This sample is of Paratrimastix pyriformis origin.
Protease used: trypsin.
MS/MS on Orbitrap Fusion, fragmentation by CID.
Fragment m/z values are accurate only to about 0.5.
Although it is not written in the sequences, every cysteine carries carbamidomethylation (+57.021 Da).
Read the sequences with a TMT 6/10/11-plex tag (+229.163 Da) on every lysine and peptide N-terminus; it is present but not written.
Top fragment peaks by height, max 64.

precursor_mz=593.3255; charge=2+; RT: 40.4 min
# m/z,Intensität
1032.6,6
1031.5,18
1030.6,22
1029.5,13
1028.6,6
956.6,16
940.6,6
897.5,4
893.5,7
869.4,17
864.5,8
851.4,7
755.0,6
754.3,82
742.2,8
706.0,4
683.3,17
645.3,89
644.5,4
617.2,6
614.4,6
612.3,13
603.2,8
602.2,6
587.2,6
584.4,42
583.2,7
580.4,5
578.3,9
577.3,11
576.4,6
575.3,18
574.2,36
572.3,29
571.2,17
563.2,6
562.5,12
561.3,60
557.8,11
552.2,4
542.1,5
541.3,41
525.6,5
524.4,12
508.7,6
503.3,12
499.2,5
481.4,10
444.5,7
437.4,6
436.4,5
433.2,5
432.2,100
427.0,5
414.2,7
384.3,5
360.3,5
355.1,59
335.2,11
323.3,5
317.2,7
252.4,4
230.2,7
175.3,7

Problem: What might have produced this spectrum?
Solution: SDAAAPPTAR
Confidence: 99%

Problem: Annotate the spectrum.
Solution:
  317.2 b1
  414.2 b2-H2O
  432.2 b2
  433.2 b2 M+1
  503.3 b3
  541.3 y5
  542.1 y5 M+1
  574.2 b4
  575.3 b4 M+1
  584.4 precursor-H2O++
  612.3 y6
  645.3 b5
  683.3 y7
  754.3 y8
  851.4 y9-H2O
  869.4 y9
  940.6 b8

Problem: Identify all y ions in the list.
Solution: y5, y6, y7, y8 and y9.

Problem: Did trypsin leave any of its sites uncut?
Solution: No, none.

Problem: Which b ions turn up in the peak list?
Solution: b1, b2, b3, b4, b5 and b8.

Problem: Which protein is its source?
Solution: MINDY deubiquitinase domain-containing protein (PAPYR_12603, A0ABQ8U632), residues 185 to 194.